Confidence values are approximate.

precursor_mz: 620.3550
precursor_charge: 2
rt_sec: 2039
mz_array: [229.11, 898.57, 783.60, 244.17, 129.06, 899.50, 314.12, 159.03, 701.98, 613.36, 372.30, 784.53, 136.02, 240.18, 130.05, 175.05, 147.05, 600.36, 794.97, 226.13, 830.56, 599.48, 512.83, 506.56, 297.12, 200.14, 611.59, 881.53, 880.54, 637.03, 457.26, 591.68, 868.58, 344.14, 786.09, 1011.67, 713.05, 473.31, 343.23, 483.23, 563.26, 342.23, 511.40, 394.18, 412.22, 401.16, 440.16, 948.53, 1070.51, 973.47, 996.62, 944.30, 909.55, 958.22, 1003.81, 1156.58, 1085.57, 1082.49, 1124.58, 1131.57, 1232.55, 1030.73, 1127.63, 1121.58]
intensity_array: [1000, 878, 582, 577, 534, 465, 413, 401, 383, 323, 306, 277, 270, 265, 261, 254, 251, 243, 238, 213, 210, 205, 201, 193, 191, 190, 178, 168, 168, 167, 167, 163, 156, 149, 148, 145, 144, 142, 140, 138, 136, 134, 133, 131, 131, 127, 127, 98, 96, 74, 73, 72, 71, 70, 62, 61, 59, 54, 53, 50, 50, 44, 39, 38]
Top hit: GGNLDGLLQKPK
Certainty: firm, 99%
Mods: none
Precursor mass error: -2.3 ppm
Explained intensity: 53%
Cleavages seen: 8 of 11
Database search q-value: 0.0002
Organism: Mus musculus
Peak annotations:
129.06,y1-H2O
147.05,y1
226.13,y2-H2O
229.11,b3
244.17,y2
342.23,b4
372.30,y3
440.16,b5-NH3
457.26,b5
483.23,y4-NH3
506.56,y9++
563.26,y10++
611.59,precursor-H2O++
613.36,y5
783.60,y7
784.53,y7 isotope
868.58,b9
880.54,y8-H2O
881.53,y8-NH3
898.57,y8
899.50,y8 isotope
996.62,b10
1011.67,y9

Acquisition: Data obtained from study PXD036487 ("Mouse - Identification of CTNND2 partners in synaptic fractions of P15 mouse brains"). organism=Mus musculus. Sample conditions: strain: Swiss; material: brain synaptic membrane fraction; time: postnatal day 15. The digesting enzyme was trypsin. Instrument and fragmentation method: Orbitrap Fusion, HCD. Fragments were measured at unit resolution, so match them within 0.5 m/z.